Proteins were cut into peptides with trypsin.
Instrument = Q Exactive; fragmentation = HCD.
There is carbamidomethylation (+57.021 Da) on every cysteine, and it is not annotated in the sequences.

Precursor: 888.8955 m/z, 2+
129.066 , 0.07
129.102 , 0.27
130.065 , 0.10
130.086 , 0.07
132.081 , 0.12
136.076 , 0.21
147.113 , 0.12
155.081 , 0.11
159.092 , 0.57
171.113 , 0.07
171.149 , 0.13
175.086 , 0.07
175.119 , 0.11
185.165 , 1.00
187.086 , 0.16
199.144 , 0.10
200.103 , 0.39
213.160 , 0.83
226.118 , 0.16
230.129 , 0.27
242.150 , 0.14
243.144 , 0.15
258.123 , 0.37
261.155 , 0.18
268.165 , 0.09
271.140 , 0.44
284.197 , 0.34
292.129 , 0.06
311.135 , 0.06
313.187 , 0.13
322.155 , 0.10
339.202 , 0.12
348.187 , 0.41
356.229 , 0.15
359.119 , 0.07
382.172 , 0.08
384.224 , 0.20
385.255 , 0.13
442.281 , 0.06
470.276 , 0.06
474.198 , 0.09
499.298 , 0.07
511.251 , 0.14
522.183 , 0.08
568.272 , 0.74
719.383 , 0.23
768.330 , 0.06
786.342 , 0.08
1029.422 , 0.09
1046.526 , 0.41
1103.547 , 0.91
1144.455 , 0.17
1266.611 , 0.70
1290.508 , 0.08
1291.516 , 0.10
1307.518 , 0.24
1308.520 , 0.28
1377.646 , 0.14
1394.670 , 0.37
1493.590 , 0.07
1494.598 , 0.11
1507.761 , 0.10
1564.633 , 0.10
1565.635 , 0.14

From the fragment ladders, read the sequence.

The precursor, m/z 888.8955 with charge state 2+, has neutral mass 1775.776 Da.

Series: y; read from: C-terminus; start: water plus a proton (19.018):
y1 147.113: +128.095 = K
y2 261.155: +114.042 = N
y3 348.187: +87.032 = S
y4 511.251: +163.064 = Y
y5 568.272: +57.021 = G
y 786.342: +218.070 = a gap (could be A + M(+15.99), or M + S, in either order)
y 1029.422: +243.080 = a gap (could be D + Q, or E + N, in either order)
y 1144.455: +115.033 = D
y 1307.518: +163.063 = Y
y 1493.590: +186.072 = W
y 1564.633: +71.043 = A
Step from the last y ion to MH+: 212.15 = a gap (could be L/I + V, in either order)

b series read N-terminus first; origin at a proton (1.007):
b2 213.160: +212.153 = a gap (could be L/I + V, in either order)
b3 284.197: +71.037 = A
b4 470.276: +186.079 = W

From these steps alone: [gap 212.153]AWYD[gap 243.080][gap 218.070]GYSNK.

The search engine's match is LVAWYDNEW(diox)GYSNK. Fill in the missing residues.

LV accounts for the 212.153 gap (calc. 212.152).
NE accounts for the 243.080 gap (calc. 243.086).
W(diox) accounts for the 218.070 gap (calc. 218.069).
Its calculated mass is 1775.779 Da, and the precursor gives 1775.776.

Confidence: fairly high
Identified fragments: 147.113 (y1), 261.155 (y2), 348.187 (y3), 511.251 (y4), 568.272 (y5), 786.342 (y6), 1029.422 (y8), 1144.455 (y9), 1307.518 (y10), 1493.590 (y11), 1564.633 (y12), 213.160 (b2), 284.197 (b3), 470.276 (b4), 129.102 (y1-18), 130.086 (y1-17), 243.144 (y2-18), 768.330 (y6-18), 185.165 (a2), 442.281 (a4), 171.113 (int. VA), 230.129 (int. AW-28), 258.123 (int. AW), 359.119 (int. DNE), 522.183 (int. YDNE), 136.076 (Imm-Y), 159.092 (Imm-W), 1308.520 (y10 M+1), 1494.598 (y11 M+1), 1565.635 (y12 M+1)